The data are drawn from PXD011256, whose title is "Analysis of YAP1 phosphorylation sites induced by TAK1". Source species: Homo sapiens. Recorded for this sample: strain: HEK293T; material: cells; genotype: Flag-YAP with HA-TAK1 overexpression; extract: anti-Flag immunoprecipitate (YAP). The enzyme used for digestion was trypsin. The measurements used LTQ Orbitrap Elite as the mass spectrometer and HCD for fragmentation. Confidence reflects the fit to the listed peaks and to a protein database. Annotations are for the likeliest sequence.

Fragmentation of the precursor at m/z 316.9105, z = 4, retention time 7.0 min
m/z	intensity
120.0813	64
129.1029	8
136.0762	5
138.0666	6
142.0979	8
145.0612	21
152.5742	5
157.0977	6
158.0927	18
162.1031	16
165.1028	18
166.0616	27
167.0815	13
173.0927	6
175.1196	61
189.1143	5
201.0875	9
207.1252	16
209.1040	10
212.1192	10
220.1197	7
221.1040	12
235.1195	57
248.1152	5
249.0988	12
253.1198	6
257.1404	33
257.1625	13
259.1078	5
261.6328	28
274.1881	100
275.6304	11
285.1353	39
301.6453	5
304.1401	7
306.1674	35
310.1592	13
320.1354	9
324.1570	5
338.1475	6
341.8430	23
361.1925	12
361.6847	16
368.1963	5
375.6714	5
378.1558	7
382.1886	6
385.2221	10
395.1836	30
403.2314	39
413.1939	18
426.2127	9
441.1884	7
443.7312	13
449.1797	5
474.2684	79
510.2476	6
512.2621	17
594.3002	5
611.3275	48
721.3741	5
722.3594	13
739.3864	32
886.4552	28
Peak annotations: 175.1196 = y1 +R | 274.1881 = y2 +V | 403.2314 = y3 +E | 474.2684 = y4 +A | 611.3275 = y5 +H | 306.1674 = y5++ | 739.3864 = y6 +Q | 886.4552 = y7 +F | 443.7312 = y7++ | 512.2621 = y8++ +H | 341.8430 = y8+++ | 145.0612 = b2 +GS | 158.0927 = y1-NH3 | 257.1625 = y2-NH3 | 385.2221 = y3-H2O | 594.3002 = y5-NH3 | 721.3741 = y6-H2O | 722.3594 = y6-NH3 | 361.1925 = y6-H2O++ | 361.6847 = y6-NH3++ | 173.0927 = internal AE-CO | 201.0875 = internal AE | 207.1252 = internal PH-CO | 209.1040 = internal HA | 235.1195 = internal PH | 257.1404 = internal HF-CO | 285.1353 = internal HF | 320.1354 = internal HAE-H2O | 338.1475 = internal HAE | 382.1886 = internal PHF | 413.1939 = internal HFQ | 510.2476 = internal PHFQ | 120.0813 = imm F
Best candidate: GSPHFQHAEVR 99%
Modified residues: none
Elemental formula: C55H81N19O16
Error: +1.6 ppm
Matched intensity: 73%
Bonds covered: 9 of 10
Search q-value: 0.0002
Neutral mass: 1263.613 Da
Residues whose order the peaks leave open: G1-S2